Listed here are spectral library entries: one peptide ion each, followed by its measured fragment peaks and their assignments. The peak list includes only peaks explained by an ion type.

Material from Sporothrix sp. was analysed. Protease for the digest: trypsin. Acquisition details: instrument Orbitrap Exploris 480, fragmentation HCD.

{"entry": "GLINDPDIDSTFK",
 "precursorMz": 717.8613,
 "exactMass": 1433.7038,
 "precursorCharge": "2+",
 "peaks": [[120.081, 383, "imm. F"], [129.102, 371, "y1-H2O"], [130.086, 109, "y1-NH3"], [143.118, 467, "a2"], [147.113, 234, "y1"], [171.113, 262, "b2"], [284.197, 118, "b3"], [294.180, 75, "y2"], [326.173, 94, "internal PDI"], [343.160, 184, "internal IND"], [441.197, 126, "internal DPDI"], [461.729, 116, "y8++"], [482.263, 189, "y4"], [597.285, 155, "y5"], [710.372, 173, "y6"], [825.393, 111, "y7"], [904.440, 98, "y8-H2O"], [922.452, 999, "y8"], [1037.484, 206, "y9"], [1134.494, 79, "y10-NH3"], [1151.525, 352, "y10"]]}
Match probability: 0.99

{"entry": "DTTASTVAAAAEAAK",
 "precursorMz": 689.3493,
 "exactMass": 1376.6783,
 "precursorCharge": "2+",
 "peaks": [[129.102, 999, "y1-H2O"], [130.086, 193, "y1-NH3"], [147.113, 417, "y1"], [189.088, 225, "a2"], [199.073, 332, "b2-H2O"], [201.123, 539, "y2-NH3"], [217.083, 287, "b2"], [218.151, 198, "y2"], [300.119, 514, "b3-H2O"], [371.158, 240, "b4-H2O"], [631.339, 321, "y7"], [702.382, 378, "y8"], [801.445, 229, "y9"], [902.492, 252, "y10"], [989.535, 349, "y11"], [1060.546, 176, "y12"]]}
Match probability: 0.99